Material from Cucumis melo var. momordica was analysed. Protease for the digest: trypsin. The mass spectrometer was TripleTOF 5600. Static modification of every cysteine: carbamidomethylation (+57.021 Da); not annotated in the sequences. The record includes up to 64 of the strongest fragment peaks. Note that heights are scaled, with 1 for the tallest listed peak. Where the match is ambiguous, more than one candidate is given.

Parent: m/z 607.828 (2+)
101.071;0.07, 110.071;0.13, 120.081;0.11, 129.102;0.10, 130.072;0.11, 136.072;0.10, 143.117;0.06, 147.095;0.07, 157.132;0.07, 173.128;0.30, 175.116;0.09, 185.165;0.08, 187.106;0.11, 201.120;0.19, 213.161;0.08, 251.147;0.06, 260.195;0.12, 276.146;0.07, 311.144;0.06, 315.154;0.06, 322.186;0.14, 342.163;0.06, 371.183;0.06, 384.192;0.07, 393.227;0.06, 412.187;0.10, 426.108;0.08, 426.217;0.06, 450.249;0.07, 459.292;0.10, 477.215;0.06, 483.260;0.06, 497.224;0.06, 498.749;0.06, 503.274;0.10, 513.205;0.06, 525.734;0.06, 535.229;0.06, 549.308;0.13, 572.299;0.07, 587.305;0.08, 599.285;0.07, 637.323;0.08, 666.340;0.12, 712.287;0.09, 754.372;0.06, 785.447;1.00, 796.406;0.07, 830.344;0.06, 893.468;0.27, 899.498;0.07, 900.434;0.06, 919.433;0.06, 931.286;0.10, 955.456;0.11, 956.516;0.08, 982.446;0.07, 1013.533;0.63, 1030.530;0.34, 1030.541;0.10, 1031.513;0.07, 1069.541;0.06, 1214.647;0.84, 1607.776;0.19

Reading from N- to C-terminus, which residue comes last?
Lysine, symbol K.

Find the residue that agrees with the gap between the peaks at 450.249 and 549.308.
The step is 99.059; valine (V) has residue mass 99.068 and matches it.

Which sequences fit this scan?
AIHQVYNELK
Confidence: almost certain
Close rivals: none

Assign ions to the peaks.
101.071,Imm-Q
110.071,Imm-H
129.102,y1-H2O
136.072,Imm-Y
157.132,a2
260.195,y2
322.186,b3
450.249,b4
503.274,y4
549.308,b5
572.299,y9^2+
666.340,y5
893.468,y7
955.456,b8
1030.530,y8
1214.647,precursor

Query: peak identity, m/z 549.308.
The peak at m/z 549.308 is b5: the first 5 residues (AIHQV), charge 1+.

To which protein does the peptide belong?
Protein SIEVE ELEMENT OCCLUSION B-like (E5676_scaffold216G001780, A0A5A7UNM6), residues 366 to 375.

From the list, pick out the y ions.
y2, y4, y5, y7, y8 and y9.

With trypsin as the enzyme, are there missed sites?
No missed cleavages.